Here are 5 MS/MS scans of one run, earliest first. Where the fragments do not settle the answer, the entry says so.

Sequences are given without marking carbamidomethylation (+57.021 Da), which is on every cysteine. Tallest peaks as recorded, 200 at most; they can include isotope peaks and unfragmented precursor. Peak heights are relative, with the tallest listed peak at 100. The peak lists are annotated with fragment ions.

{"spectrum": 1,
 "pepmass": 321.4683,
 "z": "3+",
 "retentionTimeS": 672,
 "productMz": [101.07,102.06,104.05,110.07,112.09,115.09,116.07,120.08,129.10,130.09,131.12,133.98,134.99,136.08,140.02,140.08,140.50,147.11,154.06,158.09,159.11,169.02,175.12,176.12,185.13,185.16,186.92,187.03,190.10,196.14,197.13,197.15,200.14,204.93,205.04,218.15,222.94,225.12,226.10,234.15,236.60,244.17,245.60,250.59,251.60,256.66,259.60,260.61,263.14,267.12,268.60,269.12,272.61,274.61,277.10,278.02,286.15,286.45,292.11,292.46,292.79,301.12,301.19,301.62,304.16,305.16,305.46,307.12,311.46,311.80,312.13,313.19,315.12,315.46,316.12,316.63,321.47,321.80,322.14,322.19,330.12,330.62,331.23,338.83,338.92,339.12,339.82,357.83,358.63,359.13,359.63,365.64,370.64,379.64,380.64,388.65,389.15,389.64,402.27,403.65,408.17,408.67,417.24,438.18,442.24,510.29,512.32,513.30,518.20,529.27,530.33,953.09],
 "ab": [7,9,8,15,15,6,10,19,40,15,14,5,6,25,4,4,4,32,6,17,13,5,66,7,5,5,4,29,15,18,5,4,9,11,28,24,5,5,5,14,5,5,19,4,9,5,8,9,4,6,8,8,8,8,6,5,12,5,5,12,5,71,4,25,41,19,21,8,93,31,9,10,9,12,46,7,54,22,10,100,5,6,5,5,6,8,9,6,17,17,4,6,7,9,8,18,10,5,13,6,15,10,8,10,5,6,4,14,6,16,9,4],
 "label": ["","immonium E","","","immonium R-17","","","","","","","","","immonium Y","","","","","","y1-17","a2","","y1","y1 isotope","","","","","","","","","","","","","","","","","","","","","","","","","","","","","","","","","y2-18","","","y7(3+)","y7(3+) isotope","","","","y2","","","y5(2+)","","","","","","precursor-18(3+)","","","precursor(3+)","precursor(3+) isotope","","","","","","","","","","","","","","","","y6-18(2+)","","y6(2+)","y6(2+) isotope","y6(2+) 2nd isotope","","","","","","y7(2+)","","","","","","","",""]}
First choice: SVYAAEER with a calcium ion in place of two protons (+37.947 Da); the site is not settled
Reliability: fairly confident, 90%

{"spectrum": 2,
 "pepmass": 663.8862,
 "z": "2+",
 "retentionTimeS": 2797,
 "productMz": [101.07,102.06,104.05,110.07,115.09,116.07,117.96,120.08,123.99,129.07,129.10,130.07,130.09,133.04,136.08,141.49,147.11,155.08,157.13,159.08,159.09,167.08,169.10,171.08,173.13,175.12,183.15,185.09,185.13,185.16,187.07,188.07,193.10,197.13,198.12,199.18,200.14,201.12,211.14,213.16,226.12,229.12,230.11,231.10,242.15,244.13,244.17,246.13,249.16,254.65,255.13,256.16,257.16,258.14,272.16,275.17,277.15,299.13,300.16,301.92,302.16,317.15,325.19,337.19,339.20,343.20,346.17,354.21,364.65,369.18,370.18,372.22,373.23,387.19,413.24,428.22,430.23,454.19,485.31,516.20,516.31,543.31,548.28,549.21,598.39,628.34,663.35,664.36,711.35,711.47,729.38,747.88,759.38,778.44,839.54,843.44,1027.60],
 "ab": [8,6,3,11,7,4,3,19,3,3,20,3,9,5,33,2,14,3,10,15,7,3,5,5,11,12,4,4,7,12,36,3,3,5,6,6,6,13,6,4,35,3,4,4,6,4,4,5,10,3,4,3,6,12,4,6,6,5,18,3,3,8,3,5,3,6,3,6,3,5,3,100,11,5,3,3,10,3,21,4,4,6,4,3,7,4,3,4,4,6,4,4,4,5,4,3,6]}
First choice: not identified

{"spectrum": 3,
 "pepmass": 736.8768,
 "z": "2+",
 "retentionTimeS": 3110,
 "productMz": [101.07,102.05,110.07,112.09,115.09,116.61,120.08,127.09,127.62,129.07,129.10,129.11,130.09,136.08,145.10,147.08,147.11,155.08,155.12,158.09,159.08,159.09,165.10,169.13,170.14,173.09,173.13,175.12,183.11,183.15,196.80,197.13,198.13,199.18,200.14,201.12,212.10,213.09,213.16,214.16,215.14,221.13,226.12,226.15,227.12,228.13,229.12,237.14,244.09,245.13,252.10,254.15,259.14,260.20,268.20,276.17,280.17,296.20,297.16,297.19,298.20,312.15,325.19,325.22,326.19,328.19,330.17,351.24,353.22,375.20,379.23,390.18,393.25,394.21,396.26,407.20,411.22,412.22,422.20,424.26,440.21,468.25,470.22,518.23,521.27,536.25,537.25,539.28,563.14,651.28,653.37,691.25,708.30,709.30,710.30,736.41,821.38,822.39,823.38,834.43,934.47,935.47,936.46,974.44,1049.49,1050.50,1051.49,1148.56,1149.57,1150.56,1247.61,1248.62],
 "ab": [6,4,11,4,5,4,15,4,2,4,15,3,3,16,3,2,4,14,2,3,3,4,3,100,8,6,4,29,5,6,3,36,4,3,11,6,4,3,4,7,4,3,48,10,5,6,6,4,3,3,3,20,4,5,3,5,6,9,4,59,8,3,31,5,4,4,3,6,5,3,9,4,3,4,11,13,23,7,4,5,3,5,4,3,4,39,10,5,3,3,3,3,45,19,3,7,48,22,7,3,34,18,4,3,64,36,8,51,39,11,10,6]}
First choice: no confident match

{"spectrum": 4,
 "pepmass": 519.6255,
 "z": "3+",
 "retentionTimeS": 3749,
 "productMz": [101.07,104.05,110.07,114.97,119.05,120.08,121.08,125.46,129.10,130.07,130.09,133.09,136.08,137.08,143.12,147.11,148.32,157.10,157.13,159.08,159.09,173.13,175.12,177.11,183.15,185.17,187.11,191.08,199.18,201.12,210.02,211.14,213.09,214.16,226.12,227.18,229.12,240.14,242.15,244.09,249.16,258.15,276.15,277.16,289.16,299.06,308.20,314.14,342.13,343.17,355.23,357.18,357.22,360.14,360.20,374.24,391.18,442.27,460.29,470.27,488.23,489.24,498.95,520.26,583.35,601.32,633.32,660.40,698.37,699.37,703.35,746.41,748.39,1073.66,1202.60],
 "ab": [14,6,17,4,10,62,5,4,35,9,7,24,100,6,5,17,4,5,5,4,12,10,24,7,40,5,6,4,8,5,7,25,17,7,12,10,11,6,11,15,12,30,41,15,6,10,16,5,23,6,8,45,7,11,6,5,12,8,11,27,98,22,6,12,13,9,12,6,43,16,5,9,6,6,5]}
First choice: no confident match

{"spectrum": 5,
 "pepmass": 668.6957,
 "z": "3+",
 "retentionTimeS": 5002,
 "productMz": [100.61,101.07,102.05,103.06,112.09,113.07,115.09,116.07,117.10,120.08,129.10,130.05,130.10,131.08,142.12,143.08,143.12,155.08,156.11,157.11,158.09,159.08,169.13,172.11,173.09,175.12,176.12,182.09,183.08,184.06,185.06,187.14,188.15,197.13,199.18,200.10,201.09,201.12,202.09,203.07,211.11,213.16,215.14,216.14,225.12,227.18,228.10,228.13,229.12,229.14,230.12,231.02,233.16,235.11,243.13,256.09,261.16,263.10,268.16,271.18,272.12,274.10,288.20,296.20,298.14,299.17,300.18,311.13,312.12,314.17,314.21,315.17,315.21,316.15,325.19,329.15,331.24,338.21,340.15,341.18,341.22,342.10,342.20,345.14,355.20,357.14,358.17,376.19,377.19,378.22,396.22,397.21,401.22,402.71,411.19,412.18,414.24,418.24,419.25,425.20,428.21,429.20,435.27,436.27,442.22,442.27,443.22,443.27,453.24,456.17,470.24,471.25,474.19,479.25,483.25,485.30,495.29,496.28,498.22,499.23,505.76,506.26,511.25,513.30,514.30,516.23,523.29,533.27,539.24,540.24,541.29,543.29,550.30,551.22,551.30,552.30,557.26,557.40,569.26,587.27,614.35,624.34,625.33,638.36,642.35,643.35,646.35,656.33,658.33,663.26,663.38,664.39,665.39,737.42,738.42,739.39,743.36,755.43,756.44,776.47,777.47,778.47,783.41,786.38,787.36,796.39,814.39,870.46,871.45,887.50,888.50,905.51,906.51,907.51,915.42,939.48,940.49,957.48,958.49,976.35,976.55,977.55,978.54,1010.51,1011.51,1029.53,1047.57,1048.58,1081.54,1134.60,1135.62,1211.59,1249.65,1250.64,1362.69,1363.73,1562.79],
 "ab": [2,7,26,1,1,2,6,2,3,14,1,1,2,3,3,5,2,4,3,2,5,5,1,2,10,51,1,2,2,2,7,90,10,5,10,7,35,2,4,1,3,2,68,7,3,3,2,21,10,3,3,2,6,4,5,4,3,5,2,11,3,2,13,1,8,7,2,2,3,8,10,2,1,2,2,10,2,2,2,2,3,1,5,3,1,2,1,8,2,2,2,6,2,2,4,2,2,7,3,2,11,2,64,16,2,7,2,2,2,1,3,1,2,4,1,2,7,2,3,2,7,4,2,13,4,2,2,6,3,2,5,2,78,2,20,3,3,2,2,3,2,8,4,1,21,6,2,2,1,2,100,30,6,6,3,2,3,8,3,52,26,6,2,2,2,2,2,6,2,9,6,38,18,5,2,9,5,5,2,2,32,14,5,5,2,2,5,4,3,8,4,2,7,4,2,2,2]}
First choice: none found

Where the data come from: Digestion: trypsin. For these measurements the instrument was Q Exactive Plus and fragmentation was done by HCD.